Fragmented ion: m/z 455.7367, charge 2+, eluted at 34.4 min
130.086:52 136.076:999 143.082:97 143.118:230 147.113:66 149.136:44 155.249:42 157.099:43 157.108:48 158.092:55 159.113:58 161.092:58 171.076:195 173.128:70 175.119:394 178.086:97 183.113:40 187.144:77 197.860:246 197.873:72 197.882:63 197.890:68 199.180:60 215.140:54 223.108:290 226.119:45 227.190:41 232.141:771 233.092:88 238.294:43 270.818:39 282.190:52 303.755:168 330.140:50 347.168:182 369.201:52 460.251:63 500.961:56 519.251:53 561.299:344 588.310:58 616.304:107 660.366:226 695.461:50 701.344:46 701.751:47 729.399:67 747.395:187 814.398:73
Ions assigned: 175.12 [y1 +R]; 232.14 [y2 +G]; 347.17 [y3 +D]; 460.25 [y4 +L]; 561.30 [y5 +T]; 660.37 [y6 +V]; 747.40 [y7 +S]; 157.11 [y1-H2O]; 158.09 [y1-NH3]; 330.14 [y3-NH3]; 233.09 [b2-H2O]; 223.11 [a2]; 187.14 [internal TL-CO]; 215.14 [internal TL]; 136.08 [Y immonium]
Top hit: YSVTLDGR
ID confidence: 99%
Competing matches: n/a
Modified residues: none | Theoretical neutral mass: 909.4556 Da | Share of listed intensity explained: 60% | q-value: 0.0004 | Stretches of unproven order: none

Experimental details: Species sampled: Equus caballus. Conditions of this sample: material: dental pulp of cheek tooth; extract: guanidine hydrochloride extract. The sample was digested using trypsin. Acquisition was done on Q Exactive HF.